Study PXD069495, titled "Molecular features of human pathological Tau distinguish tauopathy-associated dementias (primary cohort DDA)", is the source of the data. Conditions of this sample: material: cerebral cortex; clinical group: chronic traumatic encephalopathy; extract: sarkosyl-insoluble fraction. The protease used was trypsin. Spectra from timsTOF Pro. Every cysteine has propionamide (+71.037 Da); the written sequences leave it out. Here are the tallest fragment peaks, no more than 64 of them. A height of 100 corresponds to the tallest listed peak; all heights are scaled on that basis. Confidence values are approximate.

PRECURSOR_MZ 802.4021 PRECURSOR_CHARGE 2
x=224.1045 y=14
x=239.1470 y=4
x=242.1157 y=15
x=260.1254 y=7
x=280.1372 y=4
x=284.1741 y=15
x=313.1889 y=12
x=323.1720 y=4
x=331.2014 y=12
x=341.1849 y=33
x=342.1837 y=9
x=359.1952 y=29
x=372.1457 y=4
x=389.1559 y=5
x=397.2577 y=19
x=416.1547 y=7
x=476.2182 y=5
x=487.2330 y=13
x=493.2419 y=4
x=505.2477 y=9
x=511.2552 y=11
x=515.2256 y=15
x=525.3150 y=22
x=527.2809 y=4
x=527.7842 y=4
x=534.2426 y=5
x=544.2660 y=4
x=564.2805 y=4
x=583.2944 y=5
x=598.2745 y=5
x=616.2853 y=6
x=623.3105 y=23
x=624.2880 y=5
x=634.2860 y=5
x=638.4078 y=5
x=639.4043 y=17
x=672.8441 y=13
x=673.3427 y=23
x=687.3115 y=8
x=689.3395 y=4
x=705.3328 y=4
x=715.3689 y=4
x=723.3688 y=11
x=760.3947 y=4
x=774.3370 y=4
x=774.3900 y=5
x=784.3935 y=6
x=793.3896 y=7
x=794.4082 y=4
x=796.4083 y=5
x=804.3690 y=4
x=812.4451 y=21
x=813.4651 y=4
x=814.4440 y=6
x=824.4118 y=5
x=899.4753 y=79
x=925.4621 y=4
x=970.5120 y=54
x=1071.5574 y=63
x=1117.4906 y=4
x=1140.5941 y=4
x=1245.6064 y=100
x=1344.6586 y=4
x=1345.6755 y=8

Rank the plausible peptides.
GTTVCTASCLQLHK, probability 99%

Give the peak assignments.
b3-H2O = 242.1157, b3 = 260.1254, y2 = 284.1741, a4 = 331.2014, b4-H2O = 341.1849, b4 = 359.1952, y3 = 397.2577, internal-TTVC = 476.2182, b5-H2O = 515.2256, y4 = 525.3150, y9-H2O++ = 527.2809, y9-H2O++ isotope = 527.7842, b6-H2O = 616.2853, y10++ = 623.3105, b6 = 634.2860, y5 = 638.4078, y11++ = 672.8441, b7-H2O = 687.3115, b7 = 705.3328, y12++ = 723.3688, b8-H2O = 774.3370, precursor-H2O++ = 793.3896, y6 = 812.4451, y7 = 899.4753, y8 = 970.5120, y9 = 1071.5574, y10 = 1245.6064, y11 = 1344.6586